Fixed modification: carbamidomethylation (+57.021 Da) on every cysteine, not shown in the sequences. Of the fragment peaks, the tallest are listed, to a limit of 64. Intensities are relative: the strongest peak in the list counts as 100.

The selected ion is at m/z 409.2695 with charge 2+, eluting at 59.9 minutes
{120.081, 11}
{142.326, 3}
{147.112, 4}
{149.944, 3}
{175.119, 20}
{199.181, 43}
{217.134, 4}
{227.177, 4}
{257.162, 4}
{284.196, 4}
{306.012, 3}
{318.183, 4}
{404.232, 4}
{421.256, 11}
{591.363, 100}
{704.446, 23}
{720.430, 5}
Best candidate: LLGLFVR, probability 99%
Modified residues: none
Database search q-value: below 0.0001
Neutral mass: 816.524 Da
Assigned peaks: {"y1": 175.119, "y3": 421.256, "y5": 591.363, "y6": 704.446, "b2": 227.177, "b3": 284.196, "y2-NH3": 257.162, "y3-NH3": 404.232, "a2": 199.181, "internal GLF": 318.183, "imm F": 120.081}

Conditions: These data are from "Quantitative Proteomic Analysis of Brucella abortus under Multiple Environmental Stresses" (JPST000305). Sample: Brucella abortus. Sample details: strain: 104-M; material: cells. Protein digestion was performed with trypsin. The peptides were measured on Q Exactive.